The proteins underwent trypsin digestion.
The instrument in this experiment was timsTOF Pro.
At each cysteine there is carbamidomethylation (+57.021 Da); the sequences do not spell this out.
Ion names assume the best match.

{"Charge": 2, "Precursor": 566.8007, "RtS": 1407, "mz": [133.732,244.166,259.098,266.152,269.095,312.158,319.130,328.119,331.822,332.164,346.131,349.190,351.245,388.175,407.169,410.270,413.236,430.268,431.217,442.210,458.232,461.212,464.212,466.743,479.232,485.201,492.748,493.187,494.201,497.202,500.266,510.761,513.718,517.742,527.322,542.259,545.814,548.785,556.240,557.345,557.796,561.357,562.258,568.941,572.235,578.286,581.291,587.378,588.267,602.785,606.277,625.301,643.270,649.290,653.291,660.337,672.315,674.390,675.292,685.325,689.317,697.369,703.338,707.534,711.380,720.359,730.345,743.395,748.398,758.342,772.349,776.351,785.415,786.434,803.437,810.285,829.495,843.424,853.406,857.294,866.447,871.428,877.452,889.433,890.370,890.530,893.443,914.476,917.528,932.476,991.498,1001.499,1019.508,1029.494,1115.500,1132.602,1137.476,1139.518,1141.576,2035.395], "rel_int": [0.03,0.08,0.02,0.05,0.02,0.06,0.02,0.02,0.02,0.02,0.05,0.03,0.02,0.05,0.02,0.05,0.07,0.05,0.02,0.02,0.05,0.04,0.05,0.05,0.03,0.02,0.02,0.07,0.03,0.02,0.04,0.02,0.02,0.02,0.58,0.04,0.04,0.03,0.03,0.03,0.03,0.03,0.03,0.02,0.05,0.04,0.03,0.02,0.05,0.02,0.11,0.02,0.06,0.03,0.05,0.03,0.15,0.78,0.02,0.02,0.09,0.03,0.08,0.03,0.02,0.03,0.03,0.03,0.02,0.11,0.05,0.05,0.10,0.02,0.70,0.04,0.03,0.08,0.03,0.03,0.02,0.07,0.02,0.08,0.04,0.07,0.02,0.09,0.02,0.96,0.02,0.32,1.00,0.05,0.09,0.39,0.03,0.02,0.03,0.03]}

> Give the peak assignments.
y2	244.166
y4	430.268
y5	527.322
y6	674.390
y7	803.437
y8	932.476
y8 2+	466.743
y9	1019.508
b5	606.277
b6	703.338
b8	889.433
y4-NH3	413.236
y7-H2O	785.415
y8-H2O	914.476
y8-NH3 2+	458.232
y9-H2O	1001.499
b3-H2O	312.158
b5-H2O	588.267
b6-H2O	685.325
b7-H2O	772.349
b8-H2O	871.428
a5	578.286
prec-H2O 2+	557.796
FPS internal	332.164

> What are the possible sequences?
  LSEEFPSVPK (confidence 0.99)

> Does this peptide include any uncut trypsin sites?
Missed cleavages: none.

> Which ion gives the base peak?
Identity of m/z 1019.508: y9 - the last 9 residues (SEEFPSVPK), charge 1+.

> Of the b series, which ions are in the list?
b5, b6 and b8.

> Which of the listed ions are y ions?
y2, y4, y5, y6, y7, y8 and y9.